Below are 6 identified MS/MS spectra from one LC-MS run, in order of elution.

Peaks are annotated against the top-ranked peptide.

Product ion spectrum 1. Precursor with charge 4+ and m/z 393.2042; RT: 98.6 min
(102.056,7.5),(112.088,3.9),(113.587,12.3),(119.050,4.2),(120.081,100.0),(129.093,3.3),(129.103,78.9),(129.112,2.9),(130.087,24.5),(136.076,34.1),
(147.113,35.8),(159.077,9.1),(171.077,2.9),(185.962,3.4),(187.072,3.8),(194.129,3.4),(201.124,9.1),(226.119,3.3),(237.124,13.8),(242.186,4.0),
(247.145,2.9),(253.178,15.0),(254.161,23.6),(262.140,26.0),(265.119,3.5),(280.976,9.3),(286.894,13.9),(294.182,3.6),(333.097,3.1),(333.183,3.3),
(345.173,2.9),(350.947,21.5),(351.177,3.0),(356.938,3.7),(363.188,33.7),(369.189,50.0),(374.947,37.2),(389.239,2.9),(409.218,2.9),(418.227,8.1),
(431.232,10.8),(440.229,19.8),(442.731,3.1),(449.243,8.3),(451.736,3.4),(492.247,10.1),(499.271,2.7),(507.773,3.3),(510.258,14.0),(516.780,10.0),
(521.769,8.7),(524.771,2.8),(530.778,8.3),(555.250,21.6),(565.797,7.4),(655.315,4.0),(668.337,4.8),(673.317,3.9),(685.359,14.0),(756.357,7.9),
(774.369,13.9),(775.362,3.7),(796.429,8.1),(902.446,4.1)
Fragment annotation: 147.113 y1 +K; 262.140 y2 +D; 363.188 y3 +T; 510.258 y4 +F; 673.317 y5 +Y; 774.369 y6 +T; 451.736 y7++ +K; 565.797 y9++ +DL; 254.161 b2 +RP; 369.189 b3 +D; 440.229 b4 +A; 555.250 b5 +D; 668.337 b6 +L; 796.429 b7 +K; 449.243 b8++ +T; 530.778 b9++ +Y; 129.103 y1-H2O; 130.087 y1-NH3; 345.173 y3-H2O; 492.247 y4-H2O; 655.315 y5-H2O; 756.357 y6-H2O; 442.731 y7-H2O++; 499.271 y8-H2O++; 351.177 b3-H2O; 521.769 b9-H2O++; 129.112 a1; 159.077 int. DA-CO; 187.072 int. DA; 237.124 int. TY-CO; 242.186 int. LK; 265.119 int. TY; 112.088 R-NH3 immonium; 120.081 F immonium; 136.076 Y immonium
Candidate: RPDADLKTYFTDK
Probability correct: 99%

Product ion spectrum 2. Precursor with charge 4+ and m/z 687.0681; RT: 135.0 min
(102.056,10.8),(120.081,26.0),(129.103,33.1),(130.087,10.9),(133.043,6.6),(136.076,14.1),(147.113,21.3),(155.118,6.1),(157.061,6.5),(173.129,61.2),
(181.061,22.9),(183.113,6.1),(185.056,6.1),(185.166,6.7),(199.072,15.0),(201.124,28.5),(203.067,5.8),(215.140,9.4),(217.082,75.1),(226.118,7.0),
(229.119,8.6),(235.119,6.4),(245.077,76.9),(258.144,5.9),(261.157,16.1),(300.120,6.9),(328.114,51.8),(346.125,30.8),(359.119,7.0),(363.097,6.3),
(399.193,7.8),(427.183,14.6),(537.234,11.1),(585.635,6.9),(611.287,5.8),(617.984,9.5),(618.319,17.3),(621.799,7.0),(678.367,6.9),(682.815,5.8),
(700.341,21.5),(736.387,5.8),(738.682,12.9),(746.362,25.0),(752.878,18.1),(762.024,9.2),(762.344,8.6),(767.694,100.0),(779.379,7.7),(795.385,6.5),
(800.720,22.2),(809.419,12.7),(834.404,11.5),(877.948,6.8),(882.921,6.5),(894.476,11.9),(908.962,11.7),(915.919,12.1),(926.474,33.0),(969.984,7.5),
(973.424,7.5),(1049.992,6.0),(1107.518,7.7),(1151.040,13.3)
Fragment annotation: 147.113 y1 +K; 261.157 y2 +N; 537.234 y4 +M[Oxidation]E; 752.878 y13++; 809.419 y14++ +I; 877.948 y15++ +H; 585.635 y15+++; 926.474 y16++ +P; 617.984 y16+++; 969.984 y17++ +S; 700.341 y18+++ +C[Carbamidomethyl]; 1107.518 y19++ +D; 738.682 y19+++; 1151.040 y20++ +S; 767.694 y20+++; 800.720 y21+++ +V; 834.404 y22+++ +T; 245.077 b2 +DE; 346.125 b3 +T; 129.103 y1-H2O; 130.087 y1-NH3; 894.476 y16-CH4SO++; 328.114 b3-H2O; 427.183 b4-H2O; 217.082 a2; 682.815 precursor-NH3++++; 173.129 int. TV-CO; 183.113 int. TV-H2O; 185.056 int. SD-H2O; 201.124 int. TV; 203.067 int. SD; 229.119 int. VE; 235.119 int. PH; 363.097 int. SDC[Carbamidomethyl]; 102.056 E immonium; 133.043 C(cam) immonium; 618.319 y16+++ 13C
Candidate: DETVSDC[Carbamidomethyl]SPHIANIGRLVEDM[Oxidation]ENK
Probability correct: 99%

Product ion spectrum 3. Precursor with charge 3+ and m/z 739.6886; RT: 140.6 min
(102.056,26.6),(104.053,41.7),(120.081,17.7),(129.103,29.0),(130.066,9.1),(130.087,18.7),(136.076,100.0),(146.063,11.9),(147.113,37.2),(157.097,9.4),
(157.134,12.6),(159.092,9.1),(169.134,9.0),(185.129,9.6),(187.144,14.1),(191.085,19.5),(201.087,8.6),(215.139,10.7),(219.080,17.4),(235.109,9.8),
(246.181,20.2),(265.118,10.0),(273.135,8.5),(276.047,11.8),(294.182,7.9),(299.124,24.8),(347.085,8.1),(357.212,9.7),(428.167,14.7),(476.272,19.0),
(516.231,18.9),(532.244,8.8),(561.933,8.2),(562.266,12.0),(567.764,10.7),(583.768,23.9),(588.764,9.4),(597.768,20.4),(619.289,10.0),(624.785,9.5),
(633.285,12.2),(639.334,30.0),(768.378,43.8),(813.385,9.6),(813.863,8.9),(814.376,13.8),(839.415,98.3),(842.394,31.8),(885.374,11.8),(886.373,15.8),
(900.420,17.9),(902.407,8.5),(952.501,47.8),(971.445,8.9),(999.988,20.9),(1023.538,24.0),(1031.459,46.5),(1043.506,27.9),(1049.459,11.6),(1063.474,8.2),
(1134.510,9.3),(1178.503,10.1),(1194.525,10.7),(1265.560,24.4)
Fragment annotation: 147.113 y1 +K; 246.181 y2 +V; 476.272 y4 +TE; 639.334 y5 +Y; 768.378 y6 +E; 839.415 y7 +A; 952.501 y8 +L; 1023.538 y9 +A; 999.988 y18++; 1043.506 y19++ +S; 219.080 b2 +MS; 902.407 b9; 1031.459 b10 +E; 516.231 b10++; 1194.525 b11 +Y; 597.768 b11++; 1265.560 b12 +A; 633.285 b12++; 129.103 y1-H2O; 130.087 y1-NH3; 357.212 y3-H2O; 588.764 b11-H2O++; 191.085 a2; 157.134 int. AL-CO; 185.129 int. AL; 201.087 int. AE; 235.109 int. YA; 265.118 int. YT; 102.056 E immonium; 104.053 M immonium; 136.076 Y immonium
Candidate: MSGNGRELGEYALAEYTEVK
Probability correct: 99%

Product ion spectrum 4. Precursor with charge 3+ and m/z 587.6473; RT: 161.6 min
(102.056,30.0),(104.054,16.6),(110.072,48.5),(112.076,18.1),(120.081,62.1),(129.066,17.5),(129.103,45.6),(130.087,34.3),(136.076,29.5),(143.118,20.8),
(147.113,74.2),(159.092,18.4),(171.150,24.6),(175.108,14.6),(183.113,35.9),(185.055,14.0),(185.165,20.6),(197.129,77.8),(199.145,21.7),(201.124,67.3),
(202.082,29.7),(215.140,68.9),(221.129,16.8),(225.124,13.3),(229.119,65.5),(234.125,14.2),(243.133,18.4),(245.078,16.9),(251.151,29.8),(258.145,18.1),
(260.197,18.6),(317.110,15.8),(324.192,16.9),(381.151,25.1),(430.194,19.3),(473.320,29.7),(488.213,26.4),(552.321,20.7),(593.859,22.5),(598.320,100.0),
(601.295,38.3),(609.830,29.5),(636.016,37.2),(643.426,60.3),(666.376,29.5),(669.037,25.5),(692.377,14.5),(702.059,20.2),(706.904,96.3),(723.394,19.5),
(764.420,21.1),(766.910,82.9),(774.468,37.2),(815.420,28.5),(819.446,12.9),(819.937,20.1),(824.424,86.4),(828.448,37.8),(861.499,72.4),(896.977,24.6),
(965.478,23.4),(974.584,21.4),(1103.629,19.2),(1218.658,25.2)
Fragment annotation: 147.113 y1 +K; 260.197 y2 +L; 473.320 y4 +GR; 643.426 y6 +GL; 774.468 y7 +M; 861.499 y8 +S; 974.584 y9 +L; 1103.629 y10 +E; 552.321 y10++; 1218.658 y11 +D; 609.830 y11++; 666.376 y12++ +L; 723.394 y13++ +N; 766.910 y14++ +S; 824.424 y15++ +D; 229.119 b2 +ID; 430.194 b4 +SN; 129.103 y1-H2O; 130.087 y1-NH3; 815.420 y15-H2O++; 201.124 a2; 317.110 int. DSN; 102.056 E immonium; 104.054 M immonium
Candidate: IDSNLDELSMGLGRLK
Probability correct: 99%

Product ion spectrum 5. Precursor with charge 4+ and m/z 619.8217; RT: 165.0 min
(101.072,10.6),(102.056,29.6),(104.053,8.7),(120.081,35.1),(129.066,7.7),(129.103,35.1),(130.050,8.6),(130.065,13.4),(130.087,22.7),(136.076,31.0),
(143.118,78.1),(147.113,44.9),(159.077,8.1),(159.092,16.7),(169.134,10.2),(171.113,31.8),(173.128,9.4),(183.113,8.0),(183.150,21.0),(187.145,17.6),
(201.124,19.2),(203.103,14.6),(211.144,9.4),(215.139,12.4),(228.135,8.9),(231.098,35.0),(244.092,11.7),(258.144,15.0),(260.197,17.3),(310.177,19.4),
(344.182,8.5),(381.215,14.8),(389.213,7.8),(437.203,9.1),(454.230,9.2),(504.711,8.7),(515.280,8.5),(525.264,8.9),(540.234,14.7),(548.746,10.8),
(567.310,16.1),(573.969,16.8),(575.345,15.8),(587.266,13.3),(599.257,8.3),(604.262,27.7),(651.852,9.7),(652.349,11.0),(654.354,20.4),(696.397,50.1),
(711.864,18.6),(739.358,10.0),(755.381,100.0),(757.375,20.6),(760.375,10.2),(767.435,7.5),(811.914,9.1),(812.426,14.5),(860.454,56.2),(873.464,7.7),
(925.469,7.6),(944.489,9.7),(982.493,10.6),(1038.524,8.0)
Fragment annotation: 147.113 y1 +K; 310.177 y2 +Y; 381.215 y3 +A; 567.310 y5 +SV; 654.354 y11++; 711.864 y12++ +N[Deamidated]; 755.381 y13++ +S; 811.914 y14++ +L; 860.454 y15++ +P; 573.969 y15+++; 1038.524 y18++ +LNE; 171.113 b2 +AV; 757.375 b7; 129.103 y1-H2O; 130.087 y1-NH3; 739.358 b7-H2O; 143.118 a2; 173.128 int. VT-CO; 183.113 int. VT-H2O; 183.150 int. PL-CO; 201.124 int. VT; 203.103 int. TE-CO; 211.144 int. PL; 228.135 int. LN; 231.098 int. TE; 244.092 int. NE; 258.144 int. SVA; 344.182 int. TEL; 454.230 int. LNEP; 102.056 E immonium; 136.076 Y immonium
Candidate: AVTELNEPLSN[Deamidated]EDRNLLSVAYK
Probability correct: 90%
Lower-ranked matches: AVTELNEPLSNEDRN[Deamidated]LLSVAYK (prob. 5%)
The fragments leave the site open.

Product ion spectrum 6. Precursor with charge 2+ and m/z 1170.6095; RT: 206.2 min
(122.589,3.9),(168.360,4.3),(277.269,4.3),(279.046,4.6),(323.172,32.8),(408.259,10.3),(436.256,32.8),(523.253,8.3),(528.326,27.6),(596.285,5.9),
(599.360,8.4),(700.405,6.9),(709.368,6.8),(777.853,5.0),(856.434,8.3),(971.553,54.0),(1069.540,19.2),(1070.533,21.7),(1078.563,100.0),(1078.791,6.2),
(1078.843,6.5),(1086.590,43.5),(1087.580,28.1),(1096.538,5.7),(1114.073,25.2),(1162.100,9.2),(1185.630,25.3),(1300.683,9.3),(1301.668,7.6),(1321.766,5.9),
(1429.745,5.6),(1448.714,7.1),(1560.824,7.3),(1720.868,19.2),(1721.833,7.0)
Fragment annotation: 528.326 y4; 599.360 y5 +A; 700.405 y6 +T; 971.553 y9 +GTL; 1086.590 y10 +D; 1300.683 y12 +DV; 1560.824 y14 +LF; 1720.868 y15 +C[Carbamidomethyl]; 1078.563 y20++; 1114.073 y21++ +A; 1429.745 y13-H2O; 1069.540 y20-H2O++; 1162.100 precursor-NH3++; 323.172 int. APGP; 436.256 int. PGPAL; 596.285 int. PGPALC[Carbamidomethyl]
Candidate: [Acetyl]-AAPGPALC[Carbamidomethyl]LFDVDGTLTAPRQK
Probability correct: 90%

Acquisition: Sample source (organism): Homo sapiens. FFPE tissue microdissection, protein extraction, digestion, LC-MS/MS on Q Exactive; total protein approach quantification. Sample conditions: material: colorectal tissue, microdissected cells (FFPE); clinical group: adenoma. The digest was prepared with trypsin. Note that fragmentation was by HCD.